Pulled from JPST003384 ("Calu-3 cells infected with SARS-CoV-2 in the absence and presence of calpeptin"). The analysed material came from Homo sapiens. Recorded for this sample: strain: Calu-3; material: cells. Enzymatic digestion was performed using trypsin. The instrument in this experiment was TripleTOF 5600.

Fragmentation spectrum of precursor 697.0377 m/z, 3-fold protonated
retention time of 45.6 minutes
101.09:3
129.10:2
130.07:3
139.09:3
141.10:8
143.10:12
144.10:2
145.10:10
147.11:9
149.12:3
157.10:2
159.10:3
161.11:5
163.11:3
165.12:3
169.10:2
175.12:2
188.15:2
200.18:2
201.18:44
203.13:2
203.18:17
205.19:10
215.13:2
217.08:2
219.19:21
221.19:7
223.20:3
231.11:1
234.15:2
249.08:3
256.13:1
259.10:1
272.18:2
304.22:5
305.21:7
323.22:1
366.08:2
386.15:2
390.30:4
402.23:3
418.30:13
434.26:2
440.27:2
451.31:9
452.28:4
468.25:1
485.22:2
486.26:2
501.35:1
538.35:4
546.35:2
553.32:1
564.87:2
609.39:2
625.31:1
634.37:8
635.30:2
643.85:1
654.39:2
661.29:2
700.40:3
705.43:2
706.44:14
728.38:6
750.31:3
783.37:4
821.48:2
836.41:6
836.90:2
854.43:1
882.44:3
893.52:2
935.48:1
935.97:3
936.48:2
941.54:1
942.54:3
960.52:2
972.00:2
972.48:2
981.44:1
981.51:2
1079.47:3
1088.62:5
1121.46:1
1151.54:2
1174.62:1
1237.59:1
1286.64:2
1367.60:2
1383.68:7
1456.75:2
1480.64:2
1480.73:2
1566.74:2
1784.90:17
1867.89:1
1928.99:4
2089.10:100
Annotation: 451.31 y1, 538.35 y2, 609.39 y3, 706.44 y4, 821.48 y5, 728.38 y10(2+), 836.41 y12(2+), 418.30 b1, 634.37 b3, 783.37 b4, 882.44 b5, 981.51 b6, 1383.68 b9, 1480.73 b10, 402.23 y5-H2O(2+), 960.52 y6-NH3, 390.30 a1, 2089.10 precursor, 305.21 tag ion
Possible peptides:
  [iTRAQ8plex]-LTDC[Methylthio]VVMRDPASK[iTRAQ8plex] (almost certain)
Formula: C74[13C]14H153N23[15N]2O26S3 | Precursor error: -3.7 ppm | Explained intensity: 39% | Bonds covered: 10 of 12 | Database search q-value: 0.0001 | From protein: Heterogeneous nuclear ribonucleoproteins A2/B1 (HNRNPA2B1, P22626) | Neutral mass: 2088.091 Da | Order taken from the database: T2-D3, M7-R8